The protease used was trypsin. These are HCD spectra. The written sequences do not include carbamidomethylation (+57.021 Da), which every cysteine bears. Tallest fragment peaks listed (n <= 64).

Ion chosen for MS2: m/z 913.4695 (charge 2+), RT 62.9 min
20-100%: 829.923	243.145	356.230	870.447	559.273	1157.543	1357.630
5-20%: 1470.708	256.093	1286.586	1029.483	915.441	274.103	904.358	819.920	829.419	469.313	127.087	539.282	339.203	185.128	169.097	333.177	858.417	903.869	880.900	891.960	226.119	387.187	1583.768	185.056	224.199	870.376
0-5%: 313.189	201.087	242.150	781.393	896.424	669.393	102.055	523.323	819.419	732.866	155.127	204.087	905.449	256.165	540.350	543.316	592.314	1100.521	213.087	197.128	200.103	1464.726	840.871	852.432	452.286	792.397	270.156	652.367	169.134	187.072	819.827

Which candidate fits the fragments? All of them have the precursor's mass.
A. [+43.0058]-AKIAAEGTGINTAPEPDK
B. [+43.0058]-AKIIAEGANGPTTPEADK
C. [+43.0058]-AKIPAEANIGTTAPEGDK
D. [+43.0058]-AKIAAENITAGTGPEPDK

Candidate B. Matched b and y ions per candidate: 5 for A, 16 for B, 5 for C and 5 for D.

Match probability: 90%
Close rivals: AK[+43.0058]IIAEGANGPTTPEADK, 5%
Explained peaks under the best match: 333.177 (y3), 559.273 (y5), 858.417 (y8), 915.441 (y9), 1029.483 (y10), 1100.521 (y11), 1157.543 (y12), 1286.586 (y13), 1357.630 (y14), 1470.708 (y15), 792.397 (y16++), 243.145 (b2), 356.230 (b3), 469.313 (b4), 540.350 (b5), 669.393 (b6), 226.119 (b2-NH3), 339.203 (b3-NH3), 452.286 (b4-NH3), 523.323 (b5-NH3), 652.367 (b6-NH3), 185.128 (int. IA), 187.072 (int. EG), 201.087 (int. AE), 102.055 (E immonium)